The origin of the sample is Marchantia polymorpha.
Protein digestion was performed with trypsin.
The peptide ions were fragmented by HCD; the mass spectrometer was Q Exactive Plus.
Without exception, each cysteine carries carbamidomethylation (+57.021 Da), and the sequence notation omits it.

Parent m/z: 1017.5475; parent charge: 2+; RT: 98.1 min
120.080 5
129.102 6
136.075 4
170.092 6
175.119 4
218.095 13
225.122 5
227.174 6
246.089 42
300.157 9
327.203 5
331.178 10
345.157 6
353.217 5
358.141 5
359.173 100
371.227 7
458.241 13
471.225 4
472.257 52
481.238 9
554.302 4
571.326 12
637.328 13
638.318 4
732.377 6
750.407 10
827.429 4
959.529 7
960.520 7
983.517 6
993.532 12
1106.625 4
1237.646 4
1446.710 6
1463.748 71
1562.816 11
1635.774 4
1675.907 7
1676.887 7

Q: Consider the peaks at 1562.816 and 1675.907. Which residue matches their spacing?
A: Subtraction gives 113.091, which matches the residue mass of leucine or isoleucine (L/I) (113.084).

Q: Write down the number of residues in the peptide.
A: Its length is 19 residues.

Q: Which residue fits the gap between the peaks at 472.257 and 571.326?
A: The gap comes to 99.069. The residue that fits is valine (V), residue mass 99.068.

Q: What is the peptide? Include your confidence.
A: NMIIVPEMIGSVIGVYNGK (90%)

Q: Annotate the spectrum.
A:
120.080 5 unassigned
129.102 6 y1-H2O
136.075 4 imm Y
170.092 6 unassigned
175.119 4 unassigned
218.095 13 a2
225.122 5 unassigned
227.174 6 int II
246.089 42 b2
300.157 9 unassigned
327.203 5 unassigned
331.178 10 a3
345.157 6 unassigned
353.217 5 unassigned
358.141 5 int PEM
359.173 100 b3
371.227 7 unassigned
458.241 13 unassigned
471.225 4 int PEMI
472.257 52 b4
481.238 9 y4
554.302 4 b5-NH3
571.326 12 b5
637.328 13 y6
638.318 4 unassigned
732.377 6 y14^2
750.407 10 y7
827.429 4 unassigned
959.529 7 unassigned
960.520 7 y18^2
983.517 6 unassigned
993.532 12 y10
1106.625 4 y11
1237.646 4 y12
1446.710 6 y14-NH3
1463.748 71 y14
1562.816 11 y15
1635.774 4 unassigned
1675.907 7 y16
1676.887 7 unassigned